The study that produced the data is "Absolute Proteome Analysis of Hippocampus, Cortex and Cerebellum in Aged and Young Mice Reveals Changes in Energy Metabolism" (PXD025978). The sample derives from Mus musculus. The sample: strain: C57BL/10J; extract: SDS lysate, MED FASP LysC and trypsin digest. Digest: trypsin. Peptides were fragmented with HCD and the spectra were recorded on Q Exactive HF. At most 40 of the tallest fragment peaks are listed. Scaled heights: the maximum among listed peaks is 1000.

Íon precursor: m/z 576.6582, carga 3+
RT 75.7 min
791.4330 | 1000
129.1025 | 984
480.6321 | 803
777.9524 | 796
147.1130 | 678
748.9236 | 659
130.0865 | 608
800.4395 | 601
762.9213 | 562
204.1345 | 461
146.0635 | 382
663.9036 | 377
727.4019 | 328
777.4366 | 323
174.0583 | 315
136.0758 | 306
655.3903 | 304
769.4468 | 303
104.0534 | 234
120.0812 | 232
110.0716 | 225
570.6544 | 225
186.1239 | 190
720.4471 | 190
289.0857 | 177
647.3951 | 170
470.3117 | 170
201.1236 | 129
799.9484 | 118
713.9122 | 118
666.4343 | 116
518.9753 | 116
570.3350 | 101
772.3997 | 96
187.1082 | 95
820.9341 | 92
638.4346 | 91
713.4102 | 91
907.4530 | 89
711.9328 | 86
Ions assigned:
mz,ion
147.11,y1+ +K
204.13,y2+ +G
663.90,y14++
720.45,y15++ +L
480.63,y15+++
777.95,y16++ +D
518.98,y16+++
174.06,b1+ +[Acetyl]-M
289.09,b2+ +D
727.40,b14++
762.92,b15++ +A
791.43,b16++ +G
129.10,y1-H2O+
130.09,y1-NH3+
186.12,y2-H2O+
187.11,y2-NH3+
570.34,y12-NH3++
655.39,y14-NH3++
711.93,y15-NH3++
769.45,y16-NH3++
146.06,a1+
570.65,p-H2O+++
201.12,internal VT
104.05,imm M
Candidates:
  [Acetyl]-MDLGLAGRRALVTGAGK - good
Molecular formula: C73H130N24O22S | Calculated monoisotopic mass: 1726.9512 Da | Intensity explained: 73% | Cleavages seen: 6 of 16 | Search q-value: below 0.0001 | From protein: L-xylulose reductase (Dcxr, Q91X52) | Measured neutral mass: 1726.953 Da | Order not shown by the fragments: G4-G14